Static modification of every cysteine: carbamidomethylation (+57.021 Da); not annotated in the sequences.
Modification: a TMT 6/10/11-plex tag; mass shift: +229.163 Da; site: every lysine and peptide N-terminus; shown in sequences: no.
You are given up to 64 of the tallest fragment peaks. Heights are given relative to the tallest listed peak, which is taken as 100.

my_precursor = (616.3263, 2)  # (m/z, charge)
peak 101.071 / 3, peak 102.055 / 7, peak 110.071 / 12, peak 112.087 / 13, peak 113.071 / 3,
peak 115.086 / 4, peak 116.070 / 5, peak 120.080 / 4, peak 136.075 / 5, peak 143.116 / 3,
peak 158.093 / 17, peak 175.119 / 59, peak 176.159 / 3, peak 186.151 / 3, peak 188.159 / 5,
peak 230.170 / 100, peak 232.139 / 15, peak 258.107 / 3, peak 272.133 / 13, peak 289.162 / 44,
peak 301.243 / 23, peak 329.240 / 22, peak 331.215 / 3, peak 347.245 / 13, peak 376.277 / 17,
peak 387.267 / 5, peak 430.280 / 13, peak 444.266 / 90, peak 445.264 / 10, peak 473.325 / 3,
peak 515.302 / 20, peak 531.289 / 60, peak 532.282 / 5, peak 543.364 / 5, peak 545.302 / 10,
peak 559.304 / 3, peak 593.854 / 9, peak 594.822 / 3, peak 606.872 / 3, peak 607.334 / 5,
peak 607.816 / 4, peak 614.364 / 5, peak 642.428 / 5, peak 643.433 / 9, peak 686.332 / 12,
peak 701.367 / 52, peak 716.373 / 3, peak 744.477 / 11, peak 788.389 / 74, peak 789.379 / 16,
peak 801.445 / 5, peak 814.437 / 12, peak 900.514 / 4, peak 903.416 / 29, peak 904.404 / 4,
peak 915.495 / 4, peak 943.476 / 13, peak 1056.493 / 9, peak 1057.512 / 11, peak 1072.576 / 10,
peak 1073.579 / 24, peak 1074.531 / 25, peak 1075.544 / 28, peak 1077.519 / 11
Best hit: VN(deam)AADIENR, confident
Theoretical neutral mass: 1230.6407 Da
Mass error: -2.2 ppm
Cleavages seen: 6 of 8
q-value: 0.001
Protein: Tyrosine-protein phosphatase non-receptor type 6 (Ptpn6, P29351)
Protein's organism: Mus musculus
Precursor neutral mass: 1230.638 Da
Explained peaks:
imm. E	102.06
imm. R-NH3	112.09
y_1-NH3	158.09
y_1	175.12
intact tag	230.17
int(N(deam)AA)	258.11
y_2-NH3	272.13
y_2	289.16
a_1	301.24
b_1	329.24
b_2	444.27
b_3	515.30
y_4	531.29
prec-NH3^2+	607.82
b_5	701.37
y_7	788.39
y_8	903.42

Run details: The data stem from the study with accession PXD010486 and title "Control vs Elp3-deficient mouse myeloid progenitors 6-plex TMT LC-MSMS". The sample was obtained from Mus musculus. Conditions of this sample: material: bone marrow myeloid progenitor cells (Lineage- Sca1- Kit+); genotypes mixed: control (Elp3 floxed) and Elp3-deficient (Elp3 floxed vav-iCre), 3 each. Proteolysis: trypsin. Instrument for these spectra: Q Exactive.